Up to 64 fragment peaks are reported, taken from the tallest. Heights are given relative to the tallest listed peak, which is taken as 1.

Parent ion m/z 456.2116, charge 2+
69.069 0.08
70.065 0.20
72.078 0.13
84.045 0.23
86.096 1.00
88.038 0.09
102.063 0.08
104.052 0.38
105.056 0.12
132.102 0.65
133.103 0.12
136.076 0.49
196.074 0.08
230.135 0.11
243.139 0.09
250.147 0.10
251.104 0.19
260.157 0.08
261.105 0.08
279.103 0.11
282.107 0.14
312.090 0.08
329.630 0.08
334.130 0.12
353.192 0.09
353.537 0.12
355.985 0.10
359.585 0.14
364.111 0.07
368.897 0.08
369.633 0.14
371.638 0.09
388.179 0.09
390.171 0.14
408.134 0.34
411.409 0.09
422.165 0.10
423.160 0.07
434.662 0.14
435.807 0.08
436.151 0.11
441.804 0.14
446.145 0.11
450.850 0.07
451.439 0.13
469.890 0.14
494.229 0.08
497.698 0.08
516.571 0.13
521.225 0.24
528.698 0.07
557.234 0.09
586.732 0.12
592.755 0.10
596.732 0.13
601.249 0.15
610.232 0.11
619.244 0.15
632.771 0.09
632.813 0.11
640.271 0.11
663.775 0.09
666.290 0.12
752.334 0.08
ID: DYEIQML
Confidence: high, 85%
Not ruled out: something else (very low, 15%)
Formula: C40H62N8O14S
Monoisotopic mass: 910.4106 Da
Mass error: -2.2 ppm
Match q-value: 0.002
Taxon: Haloferax mediterranei
Neutral mass: 910.409 Da
Stretches of unproven order: D1-Y2, Q5-M6
Assignments:
132.102	y1
279.103	b2
408.134	b3
521.225	b4
88.038	a1
251.104	a2
84.045	imm E-H2O
86.096	imm L/I
104.052	imm M
136.076	imm Y

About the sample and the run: Sampled organism(s): Haloferax mediterranei ATCC 33500. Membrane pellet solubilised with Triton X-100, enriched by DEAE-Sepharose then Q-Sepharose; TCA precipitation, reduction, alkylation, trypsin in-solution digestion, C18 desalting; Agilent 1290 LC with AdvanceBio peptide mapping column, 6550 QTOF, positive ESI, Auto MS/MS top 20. Sample details: strain: R-4 (ATCC 33500); material: membrane fraction (detergent micelles); genotype: wild type; treatment: anaerobic with 50 mM nitrate (denitrifying); time: 6 days anaerobic incubation; medium: 20% salt water with 0.5% yeast extract; extract: Triton X-100 solubilised membrane proteins; method: reversed-phase peptide LC, positive ESI QTOF, Auto MS/MS. Protein cleavage by trypsin. Precursor fragmentation: CID.